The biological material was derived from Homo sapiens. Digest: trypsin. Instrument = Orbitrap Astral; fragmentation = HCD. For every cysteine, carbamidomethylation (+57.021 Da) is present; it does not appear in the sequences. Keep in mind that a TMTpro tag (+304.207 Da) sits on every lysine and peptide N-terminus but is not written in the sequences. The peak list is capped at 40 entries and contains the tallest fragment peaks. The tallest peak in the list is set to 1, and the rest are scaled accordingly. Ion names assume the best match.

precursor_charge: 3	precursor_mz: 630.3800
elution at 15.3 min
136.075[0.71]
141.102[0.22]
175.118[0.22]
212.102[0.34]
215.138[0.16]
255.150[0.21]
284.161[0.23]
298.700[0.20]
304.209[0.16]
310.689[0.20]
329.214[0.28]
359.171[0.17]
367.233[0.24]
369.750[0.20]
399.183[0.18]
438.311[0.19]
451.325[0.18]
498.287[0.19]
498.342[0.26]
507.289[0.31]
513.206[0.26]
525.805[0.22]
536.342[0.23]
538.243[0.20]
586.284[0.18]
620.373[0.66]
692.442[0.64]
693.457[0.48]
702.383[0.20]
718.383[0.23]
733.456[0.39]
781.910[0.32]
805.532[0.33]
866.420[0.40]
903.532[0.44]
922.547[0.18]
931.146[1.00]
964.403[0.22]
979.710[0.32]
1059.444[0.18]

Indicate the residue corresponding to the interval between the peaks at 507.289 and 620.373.
Gap: 113.084 | Match: leucine or isoleucine (L/I) | Residue mass: 113.084

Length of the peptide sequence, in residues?
14 residues.

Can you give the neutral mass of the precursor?
1888.118 Da, found by subtracting 1.00728 from the m/z and multiplying the difference by 3.

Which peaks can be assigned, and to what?
175.12 = y1 +R, 498.34 = y4 +PLL, 692.44 = y6 +PP, 805.53 = y7 +L, 507.29 = b2 +AM, 620.37 = b3 +L, 733.46 = b4 +L, 903.53 = b6-H2O, 136.08 = immonium Y

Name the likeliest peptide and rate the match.
AMLLTSYLPPPLLR (99%)

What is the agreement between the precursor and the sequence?
m/z (calc) = 630.3800; error = +0.1 ppm.

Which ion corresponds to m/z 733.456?
At m/z 733.456: b4, corresponding to the first 4 residues (AMLL), charge 1+.

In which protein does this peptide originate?
LETM1 domain-containing protein 1 (LETMD1, Q6P1Q0), residues 260 to 273.

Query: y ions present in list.
y1, y4, y6 and y7.